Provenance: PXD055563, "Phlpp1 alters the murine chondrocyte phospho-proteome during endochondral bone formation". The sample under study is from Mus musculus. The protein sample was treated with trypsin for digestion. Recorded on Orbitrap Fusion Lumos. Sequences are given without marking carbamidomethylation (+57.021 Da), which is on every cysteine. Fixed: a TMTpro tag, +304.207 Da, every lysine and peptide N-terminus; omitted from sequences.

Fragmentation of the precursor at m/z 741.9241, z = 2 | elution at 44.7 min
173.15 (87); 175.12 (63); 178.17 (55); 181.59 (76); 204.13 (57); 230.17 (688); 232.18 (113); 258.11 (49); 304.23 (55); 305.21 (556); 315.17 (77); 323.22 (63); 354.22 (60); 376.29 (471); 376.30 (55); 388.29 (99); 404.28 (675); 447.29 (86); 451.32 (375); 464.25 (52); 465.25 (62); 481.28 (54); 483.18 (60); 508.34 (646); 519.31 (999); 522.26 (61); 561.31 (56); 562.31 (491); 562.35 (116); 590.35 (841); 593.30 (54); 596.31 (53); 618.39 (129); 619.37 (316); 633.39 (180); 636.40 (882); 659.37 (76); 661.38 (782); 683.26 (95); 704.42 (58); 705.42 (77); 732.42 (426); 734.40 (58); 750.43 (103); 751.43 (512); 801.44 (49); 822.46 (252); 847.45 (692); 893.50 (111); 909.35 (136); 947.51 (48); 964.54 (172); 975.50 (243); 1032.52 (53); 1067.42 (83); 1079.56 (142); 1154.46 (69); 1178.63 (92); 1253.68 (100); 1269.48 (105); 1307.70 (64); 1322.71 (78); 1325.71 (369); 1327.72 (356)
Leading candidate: VDAAAN(deam)QGK
P(correct): 99%
PTMs: deamidation on N6 | Monoisotopic mass: 1481.8335 Da | Precursor mass error: +0.1 ppm | Explained intensity: 69% | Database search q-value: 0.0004 | From protein: Ribosome-binding protein 1 (Rrbp1, Q99PL5) | Location: 793-801 | Species: Mus musculus | Order not fixed by the main ion series: none
Ion assignments:
  258.11 internal-DAA
  305.21 tag ion
  376.29 a1
  404.28 b1
  451.32 y1
  508.34 y2
  519.31 b2
  562.35 a3
  590.35 b3
  618.39 y3-H2O
  619.37 y3-NH3
  633.39 a4
  636.40 y3
  661.38 b4
  704.42 a5
  732.42 b5
  734.40 y4-NH3
  751.43 y4
  822.46 y5
  847.45 b6
  893.50 y6
  947.51 y7-NH3
  964.54 y7
  975.50 b7
  1032.52 b8
  1079.56 y8